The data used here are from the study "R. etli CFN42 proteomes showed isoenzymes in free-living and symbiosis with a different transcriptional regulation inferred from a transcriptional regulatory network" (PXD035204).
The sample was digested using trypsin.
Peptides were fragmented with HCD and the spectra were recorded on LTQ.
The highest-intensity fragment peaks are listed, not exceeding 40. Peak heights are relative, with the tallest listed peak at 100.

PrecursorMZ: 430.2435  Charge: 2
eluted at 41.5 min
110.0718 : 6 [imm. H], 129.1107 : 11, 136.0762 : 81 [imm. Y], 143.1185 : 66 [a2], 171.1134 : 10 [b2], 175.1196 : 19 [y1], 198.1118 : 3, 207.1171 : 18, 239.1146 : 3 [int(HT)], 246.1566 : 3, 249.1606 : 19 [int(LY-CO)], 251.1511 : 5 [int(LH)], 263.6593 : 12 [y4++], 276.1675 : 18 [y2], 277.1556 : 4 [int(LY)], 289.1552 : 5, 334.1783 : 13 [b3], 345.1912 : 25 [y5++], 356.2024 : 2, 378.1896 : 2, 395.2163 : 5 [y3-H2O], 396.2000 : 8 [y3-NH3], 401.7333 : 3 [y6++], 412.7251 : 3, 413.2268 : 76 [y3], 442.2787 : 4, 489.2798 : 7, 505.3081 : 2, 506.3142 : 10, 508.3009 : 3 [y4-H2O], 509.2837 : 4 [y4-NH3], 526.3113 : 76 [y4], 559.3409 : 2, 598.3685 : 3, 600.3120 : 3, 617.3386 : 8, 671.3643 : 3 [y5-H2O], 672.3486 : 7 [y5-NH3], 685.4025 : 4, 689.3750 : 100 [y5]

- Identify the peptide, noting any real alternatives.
  1. GLYLHTR (0.99)

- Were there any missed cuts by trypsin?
  Missed sites: 0.

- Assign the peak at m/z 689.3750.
  The peak at m/z 689.3750 is the ion y5, which here means the last 5 residues (YLHTR), charge 1+.